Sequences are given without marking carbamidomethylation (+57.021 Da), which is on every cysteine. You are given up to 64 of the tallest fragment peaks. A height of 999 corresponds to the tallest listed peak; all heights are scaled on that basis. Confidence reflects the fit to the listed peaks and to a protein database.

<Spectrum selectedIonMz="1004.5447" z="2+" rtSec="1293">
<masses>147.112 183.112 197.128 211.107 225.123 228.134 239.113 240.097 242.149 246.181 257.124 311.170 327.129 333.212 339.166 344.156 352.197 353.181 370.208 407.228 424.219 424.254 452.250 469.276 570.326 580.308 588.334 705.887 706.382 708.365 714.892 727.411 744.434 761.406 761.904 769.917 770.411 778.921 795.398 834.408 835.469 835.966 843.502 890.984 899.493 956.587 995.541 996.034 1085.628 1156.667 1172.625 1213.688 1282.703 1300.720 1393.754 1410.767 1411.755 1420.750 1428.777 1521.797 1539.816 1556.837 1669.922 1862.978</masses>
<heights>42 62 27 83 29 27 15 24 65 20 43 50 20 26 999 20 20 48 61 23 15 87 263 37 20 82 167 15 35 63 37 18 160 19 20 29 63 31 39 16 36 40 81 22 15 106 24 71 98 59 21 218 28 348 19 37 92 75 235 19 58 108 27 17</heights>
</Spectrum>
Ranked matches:
  (pyro)-QVQLQQSDAELVKPGASVK - 0.90
Molecular formula: C87H146N24O30
Error: +5.6 ppm
Intensity explained: 76%
Backbone bonds with an ion: 9 of 18
Precursor neutral mass: 2007.075 Da
Assigned peaks:
y1 147.11
a2 183.11
b2 211.11
VQ internal 228.13
QL internal 242.15
y2 246.18
QQ internal 257.12
a3 311.17
y3 333.21
b3 339.17
QQS internal 344.16
QLQ internal 370.21
a4 424.25
b4 452.25
VQLQ internal 469.28
b5 580.31
y14-H2O(2+) 705.89
y14-NH3(2+) 706.38
b6 708.37
y14(2+) 714.89
y15-H2O(2+) 769.92
y15-NH3(2+) 770.41
y15(2+) 778.92
b7 795.40
y16(2+) 835.47
y16(2+) 13C 835.97
y17-NH3(2+) 890.98
y17(2+) 899.49
precursor-H2O(2+) 995.54
precursor-NH3(2+) 996.03
y12 1213.69
y13-H2O 1282.70
y13 1300.72
y14-H2O 1410.77
y14-NH3 1411.76
y14 1428.78
y15-NH3 1539.82
y15 1556.84
y16 1669.92

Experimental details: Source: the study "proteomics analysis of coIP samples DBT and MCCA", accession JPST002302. The sample was taken from Mus musculus. Co-immunoprecipitation proteomics from mouse hearts to examine interaction partners of BCKDH complex component DBT and of MCCA in wild type versus mitolnc-deficient mice. Specific antibody pull-downs are compared with IgG control pull-downs, with three biological replicates per group, each analysed as several runs. Sample details: genotype: wild type; treatment: IgG control pull-down. The peptides result from digestion with trypsin. Instrument used: Q Exactive. Fragmentation used: HCD.